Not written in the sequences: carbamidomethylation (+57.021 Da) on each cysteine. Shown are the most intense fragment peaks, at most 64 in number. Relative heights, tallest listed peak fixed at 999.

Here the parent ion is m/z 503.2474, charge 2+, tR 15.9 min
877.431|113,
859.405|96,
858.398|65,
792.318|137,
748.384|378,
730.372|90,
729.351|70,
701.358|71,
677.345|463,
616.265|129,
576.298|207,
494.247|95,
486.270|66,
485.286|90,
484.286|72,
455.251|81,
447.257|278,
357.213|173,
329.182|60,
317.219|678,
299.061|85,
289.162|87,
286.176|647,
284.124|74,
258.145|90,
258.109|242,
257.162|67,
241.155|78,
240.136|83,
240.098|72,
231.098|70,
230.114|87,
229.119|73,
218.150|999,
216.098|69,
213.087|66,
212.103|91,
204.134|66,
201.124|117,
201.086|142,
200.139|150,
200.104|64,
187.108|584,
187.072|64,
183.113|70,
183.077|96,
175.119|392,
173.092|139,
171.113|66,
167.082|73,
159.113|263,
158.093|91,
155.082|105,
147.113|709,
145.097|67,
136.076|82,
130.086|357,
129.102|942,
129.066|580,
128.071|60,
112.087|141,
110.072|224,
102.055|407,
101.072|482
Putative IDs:
* GAEATETQAK: 99%
Error: +2.8 ppm
Intensity explained: 58%
Bonds covered: 7 of 9
Protein match: Transforming growth factor-beta receptor-associated protein 1 (TGFBRAP1, Q8WUH2)
Order not fixed by the main ion series: G1-A2, T7-Q8
Ions assigned:
m/z 101.072: a2
m/z 102.055: imm. E
m/z 129.066: b2
m/z 129.102: y1-H2O
m/z 130.086: y1-NH3
m/z 145.097: int. AT-CO
m/z 147.113: y1
m/z 155.082: int. AT-H2O
m/z 173.092: int. AT
m/z 183.077: int. AE-H2O
m/z 200.104: int. QA
m/z 200.139: y2-H2O
m/z 201.086: int. AE
m/z 201.124: y2-NH3
m/z 213.087: int. TE-H2O
m/z 218.150: y2
m/z 230.114: a3
m/z 231.098: int. TE
m/z 240.098: b3-H2O
m/z 258.109: b3
m/z 329.182: y3-NH3
m/z 447.257: y4
m/z 576.298: y5
m/z 677.345: y6
m/z 730.372: y7-H2O
m/z 748.384: y7
m/z 877.431: y8

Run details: Sampled organism(s): Homo sapiens. The sample: material: cell line; strain: OVISE. Proteins were digested with trypsin. The peptide ions were fragmented by HCD.